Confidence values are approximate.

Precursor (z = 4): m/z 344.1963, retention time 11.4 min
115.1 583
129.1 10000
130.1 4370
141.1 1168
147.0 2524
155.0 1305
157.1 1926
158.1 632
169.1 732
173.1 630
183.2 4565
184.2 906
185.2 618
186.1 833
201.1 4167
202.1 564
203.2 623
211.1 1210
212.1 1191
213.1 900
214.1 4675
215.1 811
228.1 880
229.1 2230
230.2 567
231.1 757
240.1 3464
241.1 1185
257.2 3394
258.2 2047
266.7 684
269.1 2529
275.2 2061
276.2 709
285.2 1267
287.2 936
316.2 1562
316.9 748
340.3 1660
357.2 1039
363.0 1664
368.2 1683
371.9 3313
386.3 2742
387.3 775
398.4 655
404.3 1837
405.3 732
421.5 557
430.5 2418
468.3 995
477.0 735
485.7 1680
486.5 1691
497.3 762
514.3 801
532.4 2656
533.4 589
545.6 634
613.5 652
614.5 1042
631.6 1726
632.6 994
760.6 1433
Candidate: VGGATEVEVKEKK
P(correct): 99%
Also possible: nothing close
Mods: none
Precursor mass error: -0.1 ppm
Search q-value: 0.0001
Observed mass: 1372.756 Da
Order not fixed by the main ion series: V1-G2
Labelled peaks:
129.1 a2+ or y1-H2O+
214.1 b3+
257.2 y2-H2O+ or a4+
371.9 y6-H2O++ or b8++
386.3 b5+
532.4 y4+
147.0 y1+
430.5 y7++
275.2 y2+
157.1 b2+
404.3 y3+
631.6 y5+
368.2 b5-H2O+
485.7 b10++ or y8-H2O++
760.6 y6+
285.2 b4+
186.1 a3+
514.3 y4-H2O+
497.3 b6-H2O+
266.7 y4++
613.5 y5-H2O+
545.6 y9++
533.4 y4+ iso1

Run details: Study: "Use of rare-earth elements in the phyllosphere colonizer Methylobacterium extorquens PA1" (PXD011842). Origin (species): Methylorubrum extorquens PA1. Experimental condition: strain: PA1; material: bacterial cells. Cleavage enzyme: trypsin. Acquired on Orbitrap Fusion with HCD. MS2 resolution: low (0.5 m/z tolerance).